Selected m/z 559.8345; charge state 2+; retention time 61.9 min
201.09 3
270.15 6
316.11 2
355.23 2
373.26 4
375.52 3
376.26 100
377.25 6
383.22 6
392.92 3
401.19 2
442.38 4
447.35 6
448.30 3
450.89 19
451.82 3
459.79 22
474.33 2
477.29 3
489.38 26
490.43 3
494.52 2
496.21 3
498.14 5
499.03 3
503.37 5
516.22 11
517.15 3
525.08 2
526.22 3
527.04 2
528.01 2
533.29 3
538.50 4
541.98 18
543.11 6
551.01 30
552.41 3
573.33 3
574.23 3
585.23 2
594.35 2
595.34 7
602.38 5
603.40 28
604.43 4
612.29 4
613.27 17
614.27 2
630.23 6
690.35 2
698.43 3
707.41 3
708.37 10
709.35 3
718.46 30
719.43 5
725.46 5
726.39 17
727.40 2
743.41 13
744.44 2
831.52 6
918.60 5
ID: LSSLDNLK(tmt), probability 99%
Matched intensity: 74%
Protein: Cytoskeleton-associated protein 4 (CKAP4, Q07065)
Protein positions: 533-540
Neutral mass: 1117.654 Da
Order taken from the database: L1-S2
Annotated peaks:
376.26: y1+
551.01: prec-H2O++
718.46: y4+
603.40: y3+
489.38: y2+
459.79: y6++
450.89: y6-H2O++
726.39: b7-NH3+
613.27: b6-NH3+
743.41: b7+
516.22: b5+
831.52: y5+
377.25: y1+ isotope
383.22: b4-H2O+
270.15: b3-H2O+
630.23: b6+
719.43: y4+ isotope
725.46: b7-H2O+
918.60: y6+
604.43: y3+ isotope
612.29: b6-H2O+
373.26: a4+
490.43: y2+ isotope
201.09: b2+
517.15: b5+ isotope
727.40: b7-NH3+ isotope
744.44: b7+ isotope
614.27: b6-NH3+ isotope
401.19: b4+

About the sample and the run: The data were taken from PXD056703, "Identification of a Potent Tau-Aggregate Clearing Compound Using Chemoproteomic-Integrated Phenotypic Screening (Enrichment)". Species: Homo sapiens. Experimental condition: strain: SH-SY5Y; material: cell lysate; extract: streptavidin enrichment of probe-labelled proteins. Cleaved with trypsin. Measured on Orbitrap Fusion Lumos (CID). Fragment tolerance: 0.5 m/z.